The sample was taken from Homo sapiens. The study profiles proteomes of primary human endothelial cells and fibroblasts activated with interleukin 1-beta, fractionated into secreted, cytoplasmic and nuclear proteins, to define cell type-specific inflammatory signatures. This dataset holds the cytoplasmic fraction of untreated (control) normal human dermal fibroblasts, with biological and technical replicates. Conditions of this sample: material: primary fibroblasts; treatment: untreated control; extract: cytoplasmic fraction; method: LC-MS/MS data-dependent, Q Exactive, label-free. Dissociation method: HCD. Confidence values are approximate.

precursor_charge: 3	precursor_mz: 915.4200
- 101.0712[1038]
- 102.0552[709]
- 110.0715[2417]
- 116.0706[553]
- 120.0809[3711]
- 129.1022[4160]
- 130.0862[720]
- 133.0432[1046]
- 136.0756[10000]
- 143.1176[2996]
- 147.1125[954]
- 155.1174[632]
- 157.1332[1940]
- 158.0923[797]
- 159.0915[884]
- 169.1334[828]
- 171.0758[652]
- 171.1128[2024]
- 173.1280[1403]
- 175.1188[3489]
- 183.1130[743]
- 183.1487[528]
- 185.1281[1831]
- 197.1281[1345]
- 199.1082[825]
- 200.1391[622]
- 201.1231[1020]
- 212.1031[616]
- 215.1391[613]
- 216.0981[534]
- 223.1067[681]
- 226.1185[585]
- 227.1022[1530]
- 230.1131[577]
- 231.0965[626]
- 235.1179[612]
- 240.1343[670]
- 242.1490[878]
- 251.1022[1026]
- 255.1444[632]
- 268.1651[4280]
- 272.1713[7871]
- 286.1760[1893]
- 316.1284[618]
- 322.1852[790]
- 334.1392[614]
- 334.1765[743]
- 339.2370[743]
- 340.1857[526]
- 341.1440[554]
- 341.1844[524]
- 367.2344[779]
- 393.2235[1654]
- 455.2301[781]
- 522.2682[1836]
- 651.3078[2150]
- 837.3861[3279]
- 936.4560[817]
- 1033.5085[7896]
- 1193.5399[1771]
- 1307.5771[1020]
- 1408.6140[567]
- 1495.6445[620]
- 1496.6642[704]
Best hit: QDVTQESKAVYSTNC(cam)PVWEEAFR
ID confidence: strong, 90%
Molecular formula: C119H178N32O41S
Calculated mass: 2743.2548 Da
Precursor error: -6.1 ppm
Cleavages seen: 12 of 22
Protein: Extended synaptotagmin-1 (ESYT1, Q9BSJ8)
Location: 508-530
Species: Homo sapiens
Neutral mass: 2743.238 Da
Assignments:
175.1188: y1
322.1852: y2
393.2235: y3
522.2682: y4
651.3078: y5
837.3861: y6
936.4560: y7
1033.5085: y8
1193.5399: y9
1307.5771: y10
1408.6140: y11
1495.6445: y12
158.0923: y1-NH3
101.0712: a1
216.0981: a2
143.1176: int. AV-CO
169.1334: int. PV-CO
171.1128: int. AV
173.1280: int. VT-CO
183.1130: int. VT-H2O
197.1281: int. PV
200.1391: int. KA
201.1231: int. VT
212.1031: int. TQ-H2O
223.1067: int. YS-CO
230.1131: int. TQ
251.1022: int. YS
316.1284: int. WE
334.1765: int. AVY
102.0552: E immonium
120.0809: F immonium
133.0432: C(cam) immonium
136.0756: Y immonium
159.0915: W immonium